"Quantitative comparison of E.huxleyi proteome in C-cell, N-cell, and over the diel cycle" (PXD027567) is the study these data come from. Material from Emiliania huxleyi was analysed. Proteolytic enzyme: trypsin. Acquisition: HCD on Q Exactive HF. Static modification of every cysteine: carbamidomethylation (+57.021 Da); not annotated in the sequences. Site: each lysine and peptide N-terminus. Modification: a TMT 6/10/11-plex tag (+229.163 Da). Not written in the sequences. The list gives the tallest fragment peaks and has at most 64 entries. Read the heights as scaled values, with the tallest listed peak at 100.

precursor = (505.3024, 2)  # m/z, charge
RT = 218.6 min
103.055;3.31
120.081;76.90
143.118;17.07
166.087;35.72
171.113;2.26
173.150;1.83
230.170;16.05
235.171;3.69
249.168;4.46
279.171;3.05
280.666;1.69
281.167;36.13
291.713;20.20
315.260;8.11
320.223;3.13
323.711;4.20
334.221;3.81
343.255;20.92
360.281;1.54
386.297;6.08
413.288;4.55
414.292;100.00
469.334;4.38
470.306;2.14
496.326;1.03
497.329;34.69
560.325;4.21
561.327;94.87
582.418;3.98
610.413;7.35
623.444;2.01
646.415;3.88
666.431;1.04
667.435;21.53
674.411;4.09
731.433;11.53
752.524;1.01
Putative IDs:
#1 LAM(ox)IGIF (35%)
#2 LAM(ox)IGLF (30%)
#3 LAM(ox)LGLF (30%)
Ions assigned for the leading candidate: b2 at 414.29; b3 at 561.33; F immonium at 120.08; y1 at 166.09; b3-64 at 497.33; b5-64 at 667.44; b1 at 343.26; int IG-28 at 143.12; intact tag at 230.17; b5 at 731.43; a1 at 315.26; b4-64 at 610.41; a2 at 386.30; b4 at 674.41; a4 at 646.42; y2 at 279.17; int IG at 171.11